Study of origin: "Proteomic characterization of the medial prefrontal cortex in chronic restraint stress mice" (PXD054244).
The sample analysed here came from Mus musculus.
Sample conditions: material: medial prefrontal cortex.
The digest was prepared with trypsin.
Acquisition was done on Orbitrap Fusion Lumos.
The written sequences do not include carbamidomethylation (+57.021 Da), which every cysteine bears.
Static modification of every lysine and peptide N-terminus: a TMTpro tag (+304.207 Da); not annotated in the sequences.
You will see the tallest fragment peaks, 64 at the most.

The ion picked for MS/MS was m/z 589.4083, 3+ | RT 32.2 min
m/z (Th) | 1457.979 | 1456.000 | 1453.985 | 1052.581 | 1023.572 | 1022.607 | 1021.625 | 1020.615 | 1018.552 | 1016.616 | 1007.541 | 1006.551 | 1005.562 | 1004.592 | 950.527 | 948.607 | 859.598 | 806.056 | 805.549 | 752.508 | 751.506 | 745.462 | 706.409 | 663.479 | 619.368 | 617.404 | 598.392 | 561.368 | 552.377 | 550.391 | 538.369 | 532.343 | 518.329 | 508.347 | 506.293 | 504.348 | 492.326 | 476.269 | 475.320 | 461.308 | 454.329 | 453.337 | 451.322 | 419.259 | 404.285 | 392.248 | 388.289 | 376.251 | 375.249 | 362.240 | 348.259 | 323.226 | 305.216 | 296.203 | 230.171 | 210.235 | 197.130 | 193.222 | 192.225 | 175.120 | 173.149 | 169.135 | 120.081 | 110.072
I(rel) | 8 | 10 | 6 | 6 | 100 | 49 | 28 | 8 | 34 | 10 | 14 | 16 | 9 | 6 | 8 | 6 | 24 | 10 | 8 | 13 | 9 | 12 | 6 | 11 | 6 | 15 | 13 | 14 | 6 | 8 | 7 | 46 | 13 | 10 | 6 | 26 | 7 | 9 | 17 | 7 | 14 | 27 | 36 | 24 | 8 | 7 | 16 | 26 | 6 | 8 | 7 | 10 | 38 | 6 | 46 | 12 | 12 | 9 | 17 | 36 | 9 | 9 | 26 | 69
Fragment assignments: 451.322 [y1 +K]; 550.391 [y2 +V]; 663.479 [y3 +L]; 859.598 [y5 +PV]; 376.251 [b1 +A]; 475.320 [b2 +V]; 552.377 [b5^2 +KPV]; 348.259 [a1]; 305.216 [intact tag]
Assignment: AVKPVLVK
Reliability: 0.90
PTMs: only the fixed ones
Calculated mass: 1765.2011 Da
Matched intensity: 16%
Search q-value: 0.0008
From protein: Endosome/lysosome-associated apoptosis and autophagy regulator family member 2 (Elapor2, Q3UZV7)
Species: Mus musculus